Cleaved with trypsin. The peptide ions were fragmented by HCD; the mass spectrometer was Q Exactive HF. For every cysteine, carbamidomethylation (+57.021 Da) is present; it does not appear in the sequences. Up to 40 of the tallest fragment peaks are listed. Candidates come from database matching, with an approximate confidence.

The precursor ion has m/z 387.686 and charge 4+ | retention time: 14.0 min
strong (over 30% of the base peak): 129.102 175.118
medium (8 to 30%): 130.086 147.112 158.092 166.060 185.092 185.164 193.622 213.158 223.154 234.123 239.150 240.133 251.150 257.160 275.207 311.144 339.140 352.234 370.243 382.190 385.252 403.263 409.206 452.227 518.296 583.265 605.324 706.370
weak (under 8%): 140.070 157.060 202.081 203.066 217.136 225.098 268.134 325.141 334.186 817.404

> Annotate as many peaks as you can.
mz,ion
129.102,y1-H2O
130.086,y1-NH3
147.112,y1
193.622,y3-NH3++
217.136,a2
275.207,y2
339.140,internal HSN
382.190,b3
385.252,y3-H2O
403.263,y3
409.206,y7-NH3++
452.227,internal LHSN
518.296,y4
583.265,b5
605.324,y5
706.370,y6
817.404,y7-NH3

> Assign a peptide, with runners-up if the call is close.
* MLHSNMQTSDQKK (very high, 99%)